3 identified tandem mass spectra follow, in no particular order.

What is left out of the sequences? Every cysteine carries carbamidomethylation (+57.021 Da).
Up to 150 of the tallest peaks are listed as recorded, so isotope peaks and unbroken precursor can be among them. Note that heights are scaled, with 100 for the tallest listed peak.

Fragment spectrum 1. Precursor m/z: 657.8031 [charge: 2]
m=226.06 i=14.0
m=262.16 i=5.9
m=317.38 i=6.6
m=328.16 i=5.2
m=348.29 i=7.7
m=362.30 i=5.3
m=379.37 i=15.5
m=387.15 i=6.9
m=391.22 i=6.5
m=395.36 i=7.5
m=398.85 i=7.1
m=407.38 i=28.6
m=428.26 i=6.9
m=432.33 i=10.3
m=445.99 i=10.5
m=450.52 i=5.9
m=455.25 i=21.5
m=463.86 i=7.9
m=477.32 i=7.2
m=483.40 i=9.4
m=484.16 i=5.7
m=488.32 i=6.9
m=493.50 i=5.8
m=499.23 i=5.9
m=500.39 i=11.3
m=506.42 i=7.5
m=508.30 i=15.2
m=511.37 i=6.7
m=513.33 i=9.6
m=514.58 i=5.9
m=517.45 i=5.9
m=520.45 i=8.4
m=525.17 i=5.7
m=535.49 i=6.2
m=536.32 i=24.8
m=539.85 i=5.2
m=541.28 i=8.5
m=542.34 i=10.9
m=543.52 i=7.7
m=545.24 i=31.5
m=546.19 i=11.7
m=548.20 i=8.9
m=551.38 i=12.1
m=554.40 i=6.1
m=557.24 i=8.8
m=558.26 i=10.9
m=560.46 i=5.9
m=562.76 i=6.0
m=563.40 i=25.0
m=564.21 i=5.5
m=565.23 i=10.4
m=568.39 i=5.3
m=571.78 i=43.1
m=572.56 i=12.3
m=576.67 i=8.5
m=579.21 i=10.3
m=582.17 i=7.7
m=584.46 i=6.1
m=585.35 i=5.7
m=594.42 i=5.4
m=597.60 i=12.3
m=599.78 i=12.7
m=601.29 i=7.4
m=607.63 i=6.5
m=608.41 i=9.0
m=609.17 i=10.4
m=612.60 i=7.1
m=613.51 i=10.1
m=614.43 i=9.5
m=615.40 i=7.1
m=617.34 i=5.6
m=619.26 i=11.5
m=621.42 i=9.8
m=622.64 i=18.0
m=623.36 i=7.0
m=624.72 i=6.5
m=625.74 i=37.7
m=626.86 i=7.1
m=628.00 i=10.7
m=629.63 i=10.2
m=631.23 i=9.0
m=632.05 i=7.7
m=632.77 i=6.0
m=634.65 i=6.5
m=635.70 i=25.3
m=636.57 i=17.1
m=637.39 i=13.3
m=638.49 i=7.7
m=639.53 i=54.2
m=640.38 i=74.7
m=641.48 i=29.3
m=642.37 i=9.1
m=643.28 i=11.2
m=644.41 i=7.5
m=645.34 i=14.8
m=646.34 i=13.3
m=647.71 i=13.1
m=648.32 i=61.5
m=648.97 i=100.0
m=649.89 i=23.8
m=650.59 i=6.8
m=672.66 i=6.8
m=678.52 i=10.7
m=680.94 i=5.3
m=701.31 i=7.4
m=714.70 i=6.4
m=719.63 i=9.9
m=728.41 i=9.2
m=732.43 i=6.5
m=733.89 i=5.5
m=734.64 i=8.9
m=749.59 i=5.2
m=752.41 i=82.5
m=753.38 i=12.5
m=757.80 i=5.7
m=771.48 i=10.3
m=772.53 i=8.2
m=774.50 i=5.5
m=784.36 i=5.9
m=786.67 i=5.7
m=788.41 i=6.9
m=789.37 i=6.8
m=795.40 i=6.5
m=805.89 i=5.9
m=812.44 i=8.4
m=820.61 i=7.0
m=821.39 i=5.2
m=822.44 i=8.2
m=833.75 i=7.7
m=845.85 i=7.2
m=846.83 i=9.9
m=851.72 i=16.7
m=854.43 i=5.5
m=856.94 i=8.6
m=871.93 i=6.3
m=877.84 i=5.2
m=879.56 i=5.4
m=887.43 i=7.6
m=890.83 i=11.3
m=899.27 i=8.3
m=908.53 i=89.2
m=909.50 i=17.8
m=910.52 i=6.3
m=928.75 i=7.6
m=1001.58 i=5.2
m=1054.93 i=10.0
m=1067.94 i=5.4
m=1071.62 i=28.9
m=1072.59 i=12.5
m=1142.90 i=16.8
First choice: ATAYGVDETTMR
Confidence in the match: 99%
Chemical formula: C54H87N15O21S
Monoisotopic mass: 1313.5922 Da
Precursor mass error: -0.4 ppm
Intensity explained: 28%
Bonds covered: 7 of 11
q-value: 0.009
Measured neutral mass: 1313.592 Da
Peak assignments: 508.30 [y4], 637.39 [y5], 752.41 [y6], 908.53 [y8], 1071.62 [y9], 536.32 [y9^2], 571.78 [y10^2], 622.64 [y11^2], 563.40 [b6], 678.52 [b7], 379.37 [a4], 407.38 [y3 or b4], 648.97 [precursor-18^2], 564.21 [b6 M+1], 753.38 [y6 M+1], 909.50 [y8 M+1], 1072.59 [y9 M+1]

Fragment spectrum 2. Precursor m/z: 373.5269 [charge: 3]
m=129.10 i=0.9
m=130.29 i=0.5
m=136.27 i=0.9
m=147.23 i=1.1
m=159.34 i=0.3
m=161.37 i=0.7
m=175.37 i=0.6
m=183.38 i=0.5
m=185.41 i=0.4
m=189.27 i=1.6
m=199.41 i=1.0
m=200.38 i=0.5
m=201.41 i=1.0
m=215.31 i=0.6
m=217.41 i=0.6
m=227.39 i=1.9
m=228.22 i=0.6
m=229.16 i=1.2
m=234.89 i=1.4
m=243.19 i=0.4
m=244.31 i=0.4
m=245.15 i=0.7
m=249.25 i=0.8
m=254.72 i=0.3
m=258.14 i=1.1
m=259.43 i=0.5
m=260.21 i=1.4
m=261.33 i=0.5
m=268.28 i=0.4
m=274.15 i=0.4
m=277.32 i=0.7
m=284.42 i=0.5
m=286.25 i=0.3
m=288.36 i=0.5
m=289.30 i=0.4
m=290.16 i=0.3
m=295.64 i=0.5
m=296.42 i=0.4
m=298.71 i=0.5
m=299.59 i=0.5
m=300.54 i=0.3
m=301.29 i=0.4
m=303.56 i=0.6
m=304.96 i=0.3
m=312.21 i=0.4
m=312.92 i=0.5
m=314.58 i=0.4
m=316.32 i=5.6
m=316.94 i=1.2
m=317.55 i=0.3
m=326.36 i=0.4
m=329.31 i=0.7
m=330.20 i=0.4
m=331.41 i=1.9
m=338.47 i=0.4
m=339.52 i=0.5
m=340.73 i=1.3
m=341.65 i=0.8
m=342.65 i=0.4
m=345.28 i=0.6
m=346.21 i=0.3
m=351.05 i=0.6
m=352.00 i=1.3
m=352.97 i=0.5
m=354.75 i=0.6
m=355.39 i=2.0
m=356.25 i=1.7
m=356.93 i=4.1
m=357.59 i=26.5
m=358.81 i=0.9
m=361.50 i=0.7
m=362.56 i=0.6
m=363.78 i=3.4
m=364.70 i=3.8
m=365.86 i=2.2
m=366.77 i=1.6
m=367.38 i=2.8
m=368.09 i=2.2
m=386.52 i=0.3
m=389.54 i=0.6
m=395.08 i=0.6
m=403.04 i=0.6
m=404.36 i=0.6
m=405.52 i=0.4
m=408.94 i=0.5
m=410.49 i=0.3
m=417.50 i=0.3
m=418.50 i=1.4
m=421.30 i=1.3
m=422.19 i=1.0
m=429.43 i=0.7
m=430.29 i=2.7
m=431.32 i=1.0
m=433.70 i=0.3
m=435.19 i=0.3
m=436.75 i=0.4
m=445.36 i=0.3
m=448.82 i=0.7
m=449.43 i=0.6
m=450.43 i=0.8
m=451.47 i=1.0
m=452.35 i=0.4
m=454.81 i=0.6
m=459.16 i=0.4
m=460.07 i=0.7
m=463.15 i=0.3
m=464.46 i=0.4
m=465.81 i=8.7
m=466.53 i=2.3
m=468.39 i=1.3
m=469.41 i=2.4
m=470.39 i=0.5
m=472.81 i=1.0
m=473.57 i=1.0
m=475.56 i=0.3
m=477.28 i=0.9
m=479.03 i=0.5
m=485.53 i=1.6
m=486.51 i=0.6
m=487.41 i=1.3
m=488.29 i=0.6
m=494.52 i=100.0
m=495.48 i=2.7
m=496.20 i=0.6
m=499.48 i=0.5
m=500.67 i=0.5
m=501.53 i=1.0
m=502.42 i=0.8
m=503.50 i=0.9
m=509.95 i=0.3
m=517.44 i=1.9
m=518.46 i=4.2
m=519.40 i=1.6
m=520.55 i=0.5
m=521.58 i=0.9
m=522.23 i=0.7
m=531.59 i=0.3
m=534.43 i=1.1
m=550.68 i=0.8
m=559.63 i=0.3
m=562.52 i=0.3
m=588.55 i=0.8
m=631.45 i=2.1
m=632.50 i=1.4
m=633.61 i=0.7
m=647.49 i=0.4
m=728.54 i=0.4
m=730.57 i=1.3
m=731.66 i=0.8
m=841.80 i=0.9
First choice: MGAEVYHALK
Confidence in the match: 99%
Chemical formula: C50H79N13O14S
Monoisotopic mass: 1117.5590 Da
Precursor mass error: -0.1 ppm
Intensity explained: 54%
Bonds covered: 3 of 9
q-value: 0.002
Measured neutral mass: 1117.559 Da
Peak assignments: 631.45 [y5], 316.32 [y5^2], 465.81 [y8^2], 494.52 [y9^2], 356.93 [y6-18^2], 357.59 [y6-17^2]

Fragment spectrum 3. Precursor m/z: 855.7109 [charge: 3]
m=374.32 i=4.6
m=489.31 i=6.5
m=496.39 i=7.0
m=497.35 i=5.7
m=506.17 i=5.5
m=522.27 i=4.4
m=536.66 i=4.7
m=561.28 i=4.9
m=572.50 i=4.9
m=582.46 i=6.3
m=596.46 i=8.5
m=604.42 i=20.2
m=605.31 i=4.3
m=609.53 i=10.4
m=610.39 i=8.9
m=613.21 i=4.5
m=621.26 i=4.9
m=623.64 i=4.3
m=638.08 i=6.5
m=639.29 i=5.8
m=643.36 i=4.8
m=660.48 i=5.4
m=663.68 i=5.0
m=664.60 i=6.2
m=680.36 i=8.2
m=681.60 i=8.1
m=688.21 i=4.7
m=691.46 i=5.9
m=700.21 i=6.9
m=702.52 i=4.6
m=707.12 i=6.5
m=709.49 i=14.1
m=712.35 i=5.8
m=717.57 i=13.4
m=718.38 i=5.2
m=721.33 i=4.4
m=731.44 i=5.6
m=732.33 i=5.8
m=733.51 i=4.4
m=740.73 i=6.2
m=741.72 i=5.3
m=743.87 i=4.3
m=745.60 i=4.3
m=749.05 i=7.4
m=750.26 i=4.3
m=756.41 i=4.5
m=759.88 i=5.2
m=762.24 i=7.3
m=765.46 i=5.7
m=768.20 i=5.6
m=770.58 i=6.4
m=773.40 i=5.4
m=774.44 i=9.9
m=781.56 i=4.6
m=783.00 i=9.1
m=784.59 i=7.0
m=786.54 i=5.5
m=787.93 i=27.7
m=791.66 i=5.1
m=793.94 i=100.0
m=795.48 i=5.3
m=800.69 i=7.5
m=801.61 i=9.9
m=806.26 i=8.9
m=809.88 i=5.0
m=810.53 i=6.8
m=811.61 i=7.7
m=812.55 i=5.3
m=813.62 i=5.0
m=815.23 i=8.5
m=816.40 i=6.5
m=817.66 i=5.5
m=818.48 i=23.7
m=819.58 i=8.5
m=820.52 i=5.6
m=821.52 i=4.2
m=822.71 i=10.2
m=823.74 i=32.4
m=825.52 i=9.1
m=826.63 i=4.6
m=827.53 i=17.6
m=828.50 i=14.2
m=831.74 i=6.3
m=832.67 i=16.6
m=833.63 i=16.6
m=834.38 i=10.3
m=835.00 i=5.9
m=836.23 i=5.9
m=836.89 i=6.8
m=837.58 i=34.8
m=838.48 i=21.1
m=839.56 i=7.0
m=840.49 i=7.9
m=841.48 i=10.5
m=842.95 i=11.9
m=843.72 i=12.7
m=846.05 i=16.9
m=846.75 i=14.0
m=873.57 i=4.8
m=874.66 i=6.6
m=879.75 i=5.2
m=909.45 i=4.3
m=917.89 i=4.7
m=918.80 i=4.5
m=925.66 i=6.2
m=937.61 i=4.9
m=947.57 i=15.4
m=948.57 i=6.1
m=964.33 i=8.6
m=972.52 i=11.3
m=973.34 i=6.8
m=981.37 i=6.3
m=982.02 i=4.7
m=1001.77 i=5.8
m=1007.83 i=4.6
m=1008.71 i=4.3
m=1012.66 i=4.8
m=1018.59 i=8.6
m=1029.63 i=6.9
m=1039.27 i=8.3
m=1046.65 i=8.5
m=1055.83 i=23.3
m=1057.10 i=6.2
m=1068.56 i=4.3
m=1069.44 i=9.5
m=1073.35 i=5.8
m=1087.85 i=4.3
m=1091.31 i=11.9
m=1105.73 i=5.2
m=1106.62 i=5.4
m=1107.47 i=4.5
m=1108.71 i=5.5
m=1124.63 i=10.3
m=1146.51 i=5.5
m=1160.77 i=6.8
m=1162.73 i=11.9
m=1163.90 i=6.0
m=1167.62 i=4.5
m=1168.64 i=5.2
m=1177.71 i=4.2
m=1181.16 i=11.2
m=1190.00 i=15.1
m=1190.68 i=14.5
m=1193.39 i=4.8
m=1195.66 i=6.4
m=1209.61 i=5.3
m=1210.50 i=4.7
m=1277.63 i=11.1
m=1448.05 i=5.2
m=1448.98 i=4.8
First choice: GEPTAFQSHM[Oxidation]WDGSAESLEDNIK
Confidence in the match: 95%
Chemical formula: C109H161N29O41S
Monoisotopic mass: 2564.1125 Da
Precursor mass error: -0.7 ppm
Intensity explained: 22%
Bonds covered: 11 of 22
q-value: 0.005
Measured neutral mass: 2564.111 Da
Peak assignments: 374.32 [y3], 489.31 [y4], 947.57 [y8], 1018.59 [y9], 1105.73 [y10], 1162.73 [y11], 1277.63 [y12], 806.26 [y14^2], 1055.83 [y18^2], 1091.31 [y19^2], 1190.00 [y21^2], 793.94 [y21^3], 774.44 [b14^2], 1039.27 [b19^2], 1046.65 [y18-18^2], 818.48 [y7 or b8], 948.57 [y8 M+1], 1163.90 [y11 M+1]

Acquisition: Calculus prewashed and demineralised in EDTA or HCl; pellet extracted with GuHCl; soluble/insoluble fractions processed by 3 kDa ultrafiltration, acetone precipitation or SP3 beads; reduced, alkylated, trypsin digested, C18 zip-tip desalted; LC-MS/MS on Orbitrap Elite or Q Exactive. Conditions of this sample: organism: Homo sapiens; material: ancient dental calculus; protein fraction: insoluble (GuHCl). Protein cleavage by trypsin. Fragment masses are of low resolution, good to about 0.5 m/z.